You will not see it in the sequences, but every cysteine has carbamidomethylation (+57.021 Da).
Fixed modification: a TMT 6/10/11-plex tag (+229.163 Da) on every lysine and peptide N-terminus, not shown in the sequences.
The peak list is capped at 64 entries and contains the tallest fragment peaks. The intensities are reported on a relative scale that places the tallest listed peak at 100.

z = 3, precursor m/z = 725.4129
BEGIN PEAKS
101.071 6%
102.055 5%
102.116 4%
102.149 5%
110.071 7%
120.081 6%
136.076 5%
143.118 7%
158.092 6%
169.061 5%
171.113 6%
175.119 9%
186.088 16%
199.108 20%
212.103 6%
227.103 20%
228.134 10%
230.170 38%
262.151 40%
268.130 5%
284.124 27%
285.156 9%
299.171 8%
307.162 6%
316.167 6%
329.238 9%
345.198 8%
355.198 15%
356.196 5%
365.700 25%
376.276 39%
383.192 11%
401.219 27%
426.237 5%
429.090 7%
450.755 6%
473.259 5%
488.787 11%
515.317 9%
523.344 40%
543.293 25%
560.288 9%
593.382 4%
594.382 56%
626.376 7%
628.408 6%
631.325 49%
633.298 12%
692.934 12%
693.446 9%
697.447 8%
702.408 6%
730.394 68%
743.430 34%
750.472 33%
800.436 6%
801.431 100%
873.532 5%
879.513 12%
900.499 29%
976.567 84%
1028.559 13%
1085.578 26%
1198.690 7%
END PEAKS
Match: DQSAVAVQGLPEGVAFK - almost certain, 99%
PTMs: only the fixed ones
Explained intensity: 70%
Bonds covered: 16 of 16
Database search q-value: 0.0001
Protein: General transcription factor II-I (Gtf2i, Q5U2Y1)
Protein positions: 144-160
Protein's organism: Rattus norvegicus
Peak assignments: 376.28 = y1, 523.34 = y2, 594.38 = y3, 693.45 = y4, 750.47 = y5, 879.51 = y6, 976.57 = y7, 488.79 = y7^2+, 345.20 = b1, 473.26 = b2, 560.29 = b3, 631.33 = b4, 730.39 = b5, 801.43 = b6, 900.50 = b7, 1028.56 = b8, 1085.58 = b9, 143.12 = internal AV-CO, 158.09 = internal QG-CO, 171.11 = internal AV, 186.09 = internal QG, 199.11 = internal PE-CO, 227.10 = internal PE, 228.13 = internal VQ, 284.12 = internal PEG, 285.16 = internal VQG, 299.17 = internal AVQ, 356.20 = internal AVQG, 383.19 = internal PEGV, 101.07 = imm. Q, 102.06 = imm. E, 120.08 = imm. F, 230.17 = tag ion

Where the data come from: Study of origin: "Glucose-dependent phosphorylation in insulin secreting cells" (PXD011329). Derived from Rattus norvegicus. Digestion of the proteins employed trypsin. The measurements were made on LTQ Orbitrap Elite.